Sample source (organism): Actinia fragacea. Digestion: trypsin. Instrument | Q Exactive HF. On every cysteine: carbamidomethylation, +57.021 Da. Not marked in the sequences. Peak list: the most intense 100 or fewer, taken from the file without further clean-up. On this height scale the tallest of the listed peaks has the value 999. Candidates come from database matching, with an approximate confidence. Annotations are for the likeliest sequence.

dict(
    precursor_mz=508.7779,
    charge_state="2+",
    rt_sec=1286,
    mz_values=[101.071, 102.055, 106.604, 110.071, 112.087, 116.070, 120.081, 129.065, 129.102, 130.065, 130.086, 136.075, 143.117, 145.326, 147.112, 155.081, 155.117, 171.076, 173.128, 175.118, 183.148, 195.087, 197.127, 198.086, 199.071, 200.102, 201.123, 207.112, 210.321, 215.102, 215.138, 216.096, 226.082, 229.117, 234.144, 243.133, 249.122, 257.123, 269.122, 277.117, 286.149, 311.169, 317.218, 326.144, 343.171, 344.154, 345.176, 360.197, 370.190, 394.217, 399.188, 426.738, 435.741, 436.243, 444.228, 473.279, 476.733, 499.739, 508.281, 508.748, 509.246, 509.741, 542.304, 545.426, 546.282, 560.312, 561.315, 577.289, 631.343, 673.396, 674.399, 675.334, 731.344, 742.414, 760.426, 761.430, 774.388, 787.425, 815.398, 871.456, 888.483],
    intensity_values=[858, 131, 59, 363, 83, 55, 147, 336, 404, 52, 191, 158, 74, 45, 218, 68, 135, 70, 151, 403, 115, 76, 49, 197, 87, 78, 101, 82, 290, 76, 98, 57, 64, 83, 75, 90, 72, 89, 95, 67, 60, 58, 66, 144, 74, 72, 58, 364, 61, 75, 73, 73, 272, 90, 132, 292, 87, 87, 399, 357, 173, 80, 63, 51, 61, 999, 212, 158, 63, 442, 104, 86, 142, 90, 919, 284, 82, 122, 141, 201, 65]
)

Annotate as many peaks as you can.
mz,ion
101.071,a2
112.087,Imm-R-NH3
129.065,b2
173.128,int. SL-CO
175.118,y1
198.086,int. QS-H2O
200.102,int. AQ
201.123,int. SL
216.096,int. QS
257.123,b3
286.149,y2-NH3
326.144,b4-H2O
343.171,y3-NH3
344.154,b4
360.197,y3
435.741,y8-H2O^2+
436.243,y8-H2O^2+ 13C
473.279,y4
542.304,y5-H2O
560.312,y5
561.315,y5 13C
673.396,y6
674.399,y6 13C
742.414,y7-H2O
760.426,y7
761.430,y7 13C
871.456,y8-NH3
888.483,y8

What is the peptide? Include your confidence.
1. GAQSLSLGQR, confident